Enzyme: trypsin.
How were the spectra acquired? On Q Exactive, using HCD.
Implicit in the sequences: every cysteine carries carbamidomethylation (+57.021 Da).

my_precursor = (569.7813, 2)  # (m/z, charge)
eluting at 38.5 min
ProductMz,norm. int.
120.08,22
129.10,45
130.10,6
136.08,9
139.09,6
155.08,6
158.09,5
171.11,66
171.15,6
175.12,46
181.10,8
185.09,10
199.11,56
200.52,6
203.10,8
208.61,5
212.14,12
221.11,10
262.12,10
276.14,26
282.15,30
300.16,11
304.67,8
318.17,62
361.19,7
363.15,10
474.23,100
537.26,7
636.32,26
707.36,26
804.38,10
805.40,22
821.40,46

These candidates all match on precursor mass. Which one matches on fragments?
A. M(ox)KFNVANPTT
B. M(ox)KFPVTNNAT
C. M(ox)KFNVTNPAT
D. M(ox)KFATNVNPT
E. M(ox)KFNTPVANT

Answer: A, M(ox)KFNVANPTT.

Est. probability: 99%
What each peak is: {"221.11": "y2 +TT", "318.17": "y3 +P", "276.14": "b2 +M(ox)K", "537.26": "b4 +FN", "636.32": "b5 +V", "707.36": "b6 +A", "821.40": "b7 +N", "203.10": "y2-18", "300.16": "y3-18", "212.14": "b2-64", "804.38": "b7-17", "361.19": "internal FNV", "120.08": "imm. F"}